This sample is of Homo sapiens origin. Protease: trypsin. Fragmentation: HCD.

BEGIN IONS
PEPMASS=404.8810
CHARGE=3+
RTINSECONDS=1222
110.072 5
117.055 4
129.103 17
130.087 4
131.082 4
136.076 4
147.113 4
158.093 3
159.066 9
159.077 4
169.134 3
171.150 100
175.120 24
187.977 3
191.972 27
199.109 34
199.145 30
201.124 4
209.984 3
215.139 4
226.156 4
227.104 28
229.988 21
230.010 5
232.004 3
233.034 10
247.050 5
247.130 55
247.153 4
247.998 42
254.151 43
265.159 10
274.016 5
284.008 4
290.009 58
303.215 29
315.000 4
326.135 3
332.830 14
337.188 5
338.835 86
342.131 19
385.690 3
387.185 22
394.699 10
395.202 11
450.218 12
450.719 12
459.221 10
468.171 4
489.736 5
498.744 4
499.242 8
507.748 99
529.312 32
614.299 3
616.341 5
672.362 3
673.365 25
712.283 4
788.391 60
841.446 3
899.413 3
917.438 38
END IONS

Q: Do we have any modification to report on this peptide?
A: No.

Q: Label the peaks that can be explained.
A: y1 at 175.120 | y2 at 303.215 | y4 at 529.312 | y4(2+) at 265.159 | y5 at 616.341 | y6 at 673.365 | y6(2+) at 337.188 | y7 at 788.391 | y7(2+) at 394.699 | y8 at 917.438 | y8(2+) at 459.221 | y9(2+) at 507.748 | y9(3+) at 338.835 | b2 at 199.145 | y1-17 at 158.093 | y7-18(2+) at 385.690 | y8-18(2+) at 450.218 | y9-18(2+) at 498.744 | a2 at 171.150 | internal PE-28 at 199.109 | internal PE at 227.104 | internal PED at 342.131 | y8-18(2+)+i at 450.719

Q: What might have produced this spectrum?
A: {"VVPEDGSPEKR": "very strong"}